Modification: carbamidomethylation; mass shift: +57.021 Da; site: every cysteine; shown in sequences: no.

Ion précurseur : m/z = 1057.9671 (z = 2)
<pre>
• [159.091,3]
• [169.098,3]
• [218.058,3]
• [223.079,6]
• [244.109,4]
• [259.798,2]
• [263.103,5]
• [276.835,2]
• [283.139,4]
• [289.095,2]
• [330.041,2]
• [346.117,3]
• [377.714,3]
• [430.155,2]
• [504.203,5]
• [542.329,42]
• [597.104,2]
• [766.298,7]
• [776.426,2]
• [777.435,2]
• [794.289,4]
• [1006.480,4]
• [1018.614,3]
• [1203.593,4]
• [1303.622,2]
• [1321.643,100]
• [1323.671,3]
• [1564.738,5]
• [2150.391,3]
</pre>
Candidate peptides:
  FDAGCGWPAFDDSFPNAIK	probable, 90%
Modified residues: only the fixed ones
Chemical formula: C97H131N23O29S
Theoretical neutral mass: 2113.9204 Da
Matched intensity: 83%
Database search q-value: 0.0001
Taxon: Nitrososphaera viennensis
Peak identities:
542.329: y5+
776.426: y7+
1006.480: y9+
1321.643: y12+
1564.738: y14+
263.103: b2+
794.289: b7+
1303.622: y12-H2O+
766.298: a7+
169.098: PA internal
218.058: GC internal
244.109: GW internal
283.139: PNA internal
289.095: AGC internal
346.117: AGCG internal
159.091: imm W

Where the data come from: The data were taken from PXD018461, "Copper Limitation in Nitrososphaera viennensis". This one is from Nitrososphaera viennensis EN76. Recorded for this sample: strain: EN76; material: cells; treatment: copper limitation (TETA chelator); time: 13 days; extract: TRIzol protein extract. Enzyme used for proteolysis: trypsin. The mass spectrometer used for acquisition was Q Exactive Plus. Processing: isotope clusters collapsed and converted to charge 1; other peaks left as measured.